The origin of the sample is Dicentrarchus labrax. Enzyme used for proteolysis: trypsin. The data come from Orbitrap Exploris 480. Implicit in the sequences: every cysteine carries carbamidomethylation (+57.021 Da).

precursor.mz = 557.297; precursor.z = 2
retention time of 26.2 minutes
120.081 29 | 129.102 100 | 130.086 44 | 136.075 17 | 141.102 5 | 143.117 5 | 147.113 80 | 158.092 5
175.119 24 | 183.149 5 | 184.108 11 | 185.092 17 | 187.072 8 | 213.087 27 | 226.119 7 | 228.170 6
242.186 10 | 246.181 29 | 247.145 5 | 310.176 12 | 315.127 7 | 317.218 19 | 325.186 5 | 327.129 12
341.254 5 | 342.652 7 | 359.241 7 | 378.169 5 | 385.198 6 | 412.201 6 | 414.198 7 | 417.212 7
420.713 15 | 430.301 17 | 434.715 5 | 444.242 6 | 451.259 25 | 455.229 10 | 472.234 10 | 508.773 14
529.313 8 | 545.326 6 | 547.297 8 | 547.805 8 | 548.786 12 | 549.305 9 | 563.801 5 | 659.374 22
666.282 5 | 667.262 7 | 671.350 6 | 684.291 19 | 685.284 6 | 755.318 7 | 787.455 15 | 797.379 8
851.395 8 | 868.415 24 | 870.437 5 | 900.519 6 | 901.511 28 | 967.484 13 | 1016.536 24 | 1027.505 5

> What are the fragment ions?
{"147.11": "y1 +K", "246.18": "y2 +V", "317.22": "y3 +A", "430.30": "y4 +I", "545.33": "y5 +D", "659.37": "y6 +N", "901.51": "y8 +NK", "451.26": "y8++", "1016.54": "y9 +D", "508.77": "y9++", "213.09": "b2 +PD", "327.13": "b3 +N", "455.23": "b4 +K", "684.29": "b6 +ND", "342.65": "b6++", "797.38": "b7 +I", "868.42": "b8 +A", "434.72": "b8++", "967.48": "b9 +V", "129.10": "y1-H2O", "130.09": "y1-NH3", "228.17": "y2-H2O", "666.28": "b6-H2O", "667.26": "b6-NH3", "851.40": "b8-NH3", "185.09": "a2", "548.79": "p-NH3++", "414.20": "internal-NDIA"}

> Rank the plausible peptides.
{"PDNKNDIAVK": "high"}

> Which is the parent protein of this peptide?
EGF-like domain-containing protein (LOC127374539, A0A8C4H5Z3), residues 306 to 315.

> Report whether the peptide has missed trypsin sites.
Number missed: 1, directly after K4.